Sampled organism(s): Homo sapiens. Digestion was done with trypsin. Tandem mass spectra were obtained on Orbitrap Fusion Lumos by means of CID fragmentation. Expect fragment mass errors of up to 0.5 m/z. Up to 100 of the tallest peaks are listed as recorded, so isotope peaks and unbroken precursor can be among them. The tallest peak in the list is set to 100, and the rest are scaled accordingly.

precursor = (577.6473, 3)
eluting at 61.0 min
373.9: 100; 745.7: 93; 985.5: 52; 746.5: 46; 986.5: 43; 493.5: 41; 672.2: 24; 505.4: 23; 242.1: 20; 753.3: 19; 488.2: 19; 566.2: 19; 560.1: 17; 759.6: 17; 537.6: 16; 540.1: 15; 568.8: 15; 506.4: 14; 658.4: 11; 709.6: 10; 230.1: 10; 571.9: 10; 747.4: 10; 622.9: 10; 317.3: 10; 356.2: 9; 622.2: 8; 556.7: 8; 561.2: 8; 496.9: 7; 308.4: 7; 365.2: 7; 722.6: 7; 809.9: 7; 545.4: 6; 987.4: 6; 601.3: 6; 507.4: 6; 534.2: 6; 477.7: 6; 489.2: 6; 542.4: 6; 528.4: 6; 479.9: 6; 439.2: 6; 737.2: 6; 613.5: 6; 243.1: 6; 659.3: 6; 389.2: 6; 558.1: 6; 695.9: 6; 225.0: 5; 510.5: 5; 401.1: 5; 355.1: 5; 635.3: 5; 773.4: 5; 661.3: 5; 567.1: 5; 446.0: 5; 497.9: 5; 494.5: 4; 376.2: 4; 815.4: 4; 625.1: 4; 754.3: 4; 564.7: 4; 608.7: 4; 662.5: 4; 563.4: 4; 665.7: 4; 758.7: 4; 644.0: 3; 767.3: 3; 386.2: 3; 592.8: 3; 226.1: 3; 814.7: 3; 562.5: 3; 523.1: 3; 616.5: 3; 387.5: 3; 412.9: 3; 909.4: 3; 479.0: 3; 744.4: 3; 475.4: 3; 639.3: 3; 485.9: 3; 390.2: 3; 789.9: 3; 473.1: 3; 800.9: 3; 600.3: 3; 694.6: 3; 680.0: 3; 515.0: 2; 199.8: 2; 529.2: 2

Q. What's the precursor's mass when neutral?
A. By the relation M = (m/z − 1.00728) × 3, M is 1729.920 Da.

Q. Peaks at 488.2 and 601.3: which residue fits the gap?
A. The residue mass of leucine or isoleucine (L/I) is 113.1, which matches the gap of 113.1.

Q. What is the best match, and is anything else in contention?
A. IQFK(tmt)PDDGISPER
Match confidence: confident

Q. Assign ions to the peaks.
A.
  488.2 y4
  601.3 y5 +I
  658.4 y6 +G
  773.4 y7 +D
  985.5 y9 +PD
  493.5 y9 2+
  672.2 y10 2+ +K(tmt)
  745.7 y11 2+ +F
  540.1 y12 3+ +Q
  242.1 b2 +IQ
  389.2 b3 +F
  373.9 b4 2+ +K(tmt)
  537.6 b7 2+ +PDD
  566.2 b8 2+ +G
  622.2 b9 2+ +I
  571.9 prec-H2O 3+
  489.2 y4 isotope
  659.3 y6 isotope